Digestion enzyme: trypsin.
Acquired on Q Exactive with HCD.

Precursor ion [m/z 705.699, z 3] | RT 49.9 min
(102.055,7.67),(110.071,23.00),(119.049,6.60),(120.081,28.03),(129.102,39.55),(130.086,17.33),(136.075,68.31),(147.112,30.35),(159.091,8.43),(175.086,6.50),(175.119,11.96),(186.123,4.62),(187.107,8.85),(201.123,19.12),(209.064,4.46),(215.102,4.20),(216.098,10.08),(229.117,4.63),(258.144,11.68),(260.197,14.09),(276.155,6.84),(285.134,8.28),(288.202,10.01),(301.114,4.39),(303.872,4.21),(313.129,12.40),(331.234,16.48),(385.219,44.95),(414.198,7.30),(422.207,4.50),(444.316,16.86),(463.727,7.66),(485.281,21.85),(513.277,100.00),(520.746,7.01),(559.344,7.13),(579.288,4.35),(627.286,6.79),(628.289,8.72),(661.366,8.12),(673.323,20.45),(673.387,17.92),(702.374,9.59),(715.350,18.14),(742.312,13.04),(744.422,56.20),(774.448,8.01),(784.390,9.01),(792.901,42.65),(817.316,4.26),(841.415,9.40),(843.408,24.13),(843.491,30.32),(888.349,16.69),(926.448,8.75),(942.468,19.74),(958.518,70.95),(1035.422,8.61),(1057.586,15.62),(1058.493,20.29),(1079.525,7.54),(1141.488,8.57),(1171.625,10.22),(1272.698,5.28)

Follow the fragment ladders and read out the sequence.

For precursor m/z 705.699 and charge 3+: neutral mass 2114.075 Da.

The y series goes from the C-terminus, and its starting value is water plus a proton (19.018):
y1 147.112: +128.094 = K
y2 260.197: +113.085 = L/I
y3 331.234: +71.037 = A
y4 444.316: +113.082 = L/I
y5 559.344: +115.028 = D
y6 673.387: +114.043 = N
y7 744.422: +71.035 = A
y8 843.491: +99.069 = V
y9 958.518: +115.027 = D
y10 1057.586: +99.068 = V
y11 1171.625: +114.039 = N
MH+ minus the last y ion: 943.46 = an open gap

We read the b series from the N-terminus, starting from a proton (1.007):
b2 229.117: +228.110 = a gap, perhaps D + L/I, or E + V, or M + P
b3 385.219: +156.102 = R
b4 513.277: +128.058 = Q
b 715.350: +202.073 = a gap, perhaps A + M, or D + S
b 843.408: +128.058 = Q
b 1058.493: +215.085 = a gap, perhaps N + T, or Q + S

Joining the ladders at b 843.408 and y 1171.625: 101.06 = T

Combined: [gap 228.110]RQ[gap 202.073]QTNVDVANDLALK. These steps give only the mass of each gap. L stands for leucine or isoleucine, which have the same mass.

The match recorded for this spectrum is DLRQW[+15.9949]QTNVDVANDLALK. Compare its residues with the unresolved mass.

The gap of 228.110 is DL, calculated 228.111.
The gap of 202.073 is W[+15.9949], calculated 202.074.
Total: 2114.076 Da calculated, 2114.075 Da from the precursor.

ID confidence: 0.90
Fragment matches: {"129.10": "y1-H2O", "130.09": "y1-NH3", "147.11": "y1", "159.09": "immonium W", "187.11": "int. VD-CO", "201.12": "a2", "215.10": "int. VD", "216.10": "int. TN", "229.12": "b2", "260.20": "y2", "301.11": "int. AND", "331.23": "y3", "385.22": "b3", "414.20": "int. ANDL", "422.21": "b6(2+)", "444.32": "y4", "463.73": "b7-H2O(2+)", "485.28": "a4", "513.28": "b4", "520.75": "b8-H2O(2+)", "559.34": "y5", "579.29": "b9(2+)", "628.29": "b10-NH3(2+)", "673.39": "y6", "715.35": "b5", "744.42": "y7", "792.90": "y14-H2O(2+)", "843.41": "b6", "843.49": "y8", "926.45": "b7-H2O", "958.52": "y9", "1057.59": "y10", "1058.49": "b8", "1171.63": "y11"}